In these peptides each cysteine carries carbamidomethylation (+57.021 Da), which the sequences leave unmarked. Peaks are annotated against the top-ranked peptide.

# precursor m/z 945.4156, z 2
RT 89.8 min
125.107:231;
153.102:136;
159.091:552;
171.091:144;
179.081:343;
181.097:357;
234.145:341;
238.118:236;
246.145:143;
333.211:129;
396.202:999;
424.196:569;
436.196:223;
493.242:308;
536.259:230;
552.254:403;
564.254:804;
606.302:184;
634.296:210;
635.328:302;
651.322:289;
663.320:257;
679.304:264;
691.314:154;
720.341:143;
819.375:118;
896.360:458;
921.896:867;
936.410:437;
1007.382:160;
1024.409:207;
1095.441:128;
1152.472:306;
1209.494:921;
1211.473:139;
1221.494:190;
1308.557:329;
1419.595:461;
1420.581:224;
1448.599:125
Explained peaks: 234.145 y2, 333.211 y3, 493.242 y4, 679.304 y6, 896.360 y8, 1024.409 y9, 1095.441 y10, 1152.472 y11, 1209.494 y12, 1308.557 y13, 1007.382 y9-NH3, 1419.595 y14-NH3, 436.196 b4-H2O, 564.254 b5-H2O, 663.320 b6-H2O, 720.341 b7-H2O, 936.410 p-H2O^2+, 159.091 imm W
ID: [+42.0106]-PAGWQVGGAQGCGECVSK
Confidence: secure, 99%
PTMs: acetylation on the N-terminus | Share of listed intensity explained: 49% | Cleavages seen: 10 of 17 | Protein match: IgGFc-binding protein (FCGBP, Q9Y6R7) | Species: Homo sapiens | Observed mass: 1888.817 Da | Residues whose order the peaks leave open: P1-Q5, G11-C12, G13-E14, S17-K18

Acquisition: The sample was obtained from Homo sapiens. Sample conditions: material: colorectal tissue, microdissected cells (FFPE); clinical group: normal mucosa. The digest was prepared with trypsin. Fragmentation was done with HCD.